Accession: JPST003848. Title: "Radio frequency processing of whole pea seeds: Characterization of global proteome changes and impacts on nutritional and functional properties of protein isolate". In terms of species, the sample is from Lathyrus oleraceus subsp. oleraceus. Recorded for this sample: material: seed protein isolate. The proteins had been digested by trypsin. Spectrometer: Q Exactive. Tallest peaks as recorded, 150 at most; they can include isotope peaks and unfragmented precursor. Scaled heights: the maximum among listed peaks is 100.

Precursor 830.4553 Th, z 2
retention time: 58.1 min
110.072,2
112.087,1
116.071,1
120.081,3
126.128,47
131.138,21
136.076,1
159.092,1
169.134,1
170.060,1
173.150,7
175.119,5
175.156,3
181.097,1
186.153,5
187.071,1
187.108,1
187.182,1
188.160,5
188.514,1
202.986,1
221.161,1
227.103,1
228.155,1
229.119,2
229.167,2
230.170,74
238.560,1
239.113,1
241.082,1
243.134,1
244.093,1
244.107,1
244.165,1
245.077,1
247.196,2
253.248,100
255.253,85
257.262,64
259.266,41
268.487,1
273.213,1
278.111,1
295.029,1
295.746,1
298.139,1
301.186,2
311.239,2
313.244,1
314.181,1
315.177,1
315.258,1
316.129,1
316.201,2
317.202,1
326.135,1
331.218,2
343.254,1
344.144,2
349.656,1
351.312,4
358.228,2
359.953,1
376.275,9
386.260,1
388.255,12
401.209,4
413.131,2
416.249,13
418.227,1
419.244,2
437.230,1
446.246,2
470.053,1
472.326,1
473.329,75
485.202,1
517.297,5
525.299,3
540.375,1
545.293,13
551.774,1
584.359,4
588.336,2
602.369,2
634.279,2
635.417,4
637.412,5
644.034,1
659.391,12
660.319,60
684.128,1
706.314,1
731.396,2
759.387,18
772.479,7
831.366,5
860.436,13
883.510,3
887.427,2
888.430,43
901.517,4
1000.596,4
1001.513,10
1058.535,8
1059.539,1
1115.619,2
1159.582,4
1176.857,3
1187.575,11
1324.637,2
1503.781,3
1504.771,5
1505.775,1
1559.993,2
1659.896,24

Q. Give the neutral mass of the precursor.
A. In daltons, 1658.896, from (m/z − 1.00728) × 2.

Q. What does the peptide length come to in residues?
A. The peptide has 10 residues.

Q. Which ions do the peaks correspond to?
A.
ion	m/z
y2+	473.33
cleaved tag	230.17
b3+	660.32
reporter	126.13
b5+	888.43
precursor+	1659.90
reporter	131.14
b4+	759.39
b1+	416.25
b2+	545.29
a5+	860.44
a1+	388.26
y4+	659.39
b8+	1187.58
b6+	1001.51
y1+	376.28
b7+	1058.54
y5+	772.48
a2+	517.30
y6+	901.52
a8+	1159.58
y7+	1000.60
y3-H2O+	584.36
y6-H2O+	883.51
a4+	731.40
y8+	1115.62
y3+	602.37
int(EDV)	344.14
int(EDV-H2O)	326.14
imm(W)	159.09
b7+ isotope	1059.54

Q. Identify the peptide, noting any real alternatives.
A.
* (+229.16)-WEDVEIGEPK(+229.16) - secure, 99%